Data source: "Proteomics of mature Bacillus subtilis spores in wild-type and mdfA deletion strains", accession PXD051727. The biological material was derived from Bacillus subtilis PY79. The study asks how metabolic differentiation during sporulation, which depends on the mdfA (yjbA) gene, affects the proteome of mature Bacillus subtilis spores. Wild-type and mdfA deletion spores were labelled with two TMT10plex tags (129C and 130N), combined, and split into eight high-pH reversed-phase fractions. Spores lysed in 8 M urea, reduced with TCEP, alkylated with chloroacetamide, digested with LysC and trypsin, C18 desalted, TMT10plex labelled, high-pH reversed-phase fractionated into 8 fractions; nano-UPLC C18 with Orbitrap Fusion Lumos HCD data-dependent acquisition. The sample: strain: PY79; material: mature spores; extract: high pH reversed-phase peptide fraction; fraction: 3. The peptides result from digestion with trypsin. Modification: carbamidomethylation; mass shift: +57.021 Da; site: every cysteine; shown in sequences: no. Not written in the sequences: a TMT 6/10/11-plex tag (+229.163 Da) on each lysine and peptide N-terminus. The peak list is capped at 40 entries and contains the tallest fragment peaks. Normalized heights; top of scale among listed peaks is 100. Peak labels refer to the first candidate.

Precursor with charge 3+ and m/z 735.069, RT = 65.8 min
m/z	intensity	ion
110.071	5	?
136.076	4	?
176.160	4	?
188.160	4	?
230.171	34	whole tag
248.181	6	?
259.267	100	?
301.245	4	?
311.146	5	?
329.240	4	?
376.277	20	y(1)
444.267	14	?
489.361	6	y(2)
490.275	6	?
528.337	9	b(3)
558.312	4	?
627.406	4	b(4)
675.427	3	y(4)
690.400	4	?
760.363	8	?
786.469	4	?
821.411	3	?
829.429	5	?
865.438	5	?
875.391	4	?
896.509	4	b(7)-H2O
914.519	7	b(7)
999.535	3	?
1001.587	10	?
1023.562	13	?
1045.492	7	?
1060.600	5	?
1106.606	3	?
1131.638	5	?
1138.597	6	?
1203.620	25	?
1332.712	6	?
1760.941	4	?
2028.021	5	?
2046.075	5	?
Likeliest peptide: GIQVGTEIMSGPEADIK
Est. probability: 0.90
Molecular formula: C90[13C]8H165N21[15N]2O31S | Calculated monoisotopic mass: 2202.1972 Da | Bonds covered: 6 of 16 | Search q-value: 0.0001 | Protein: Large ribosomal subunit protein uL2 (rplB, P42919) | Neutral mass: 2202.185 Da | Stretches of unproven order: G1-Q3, G5-E7, I8-E13, A14-D15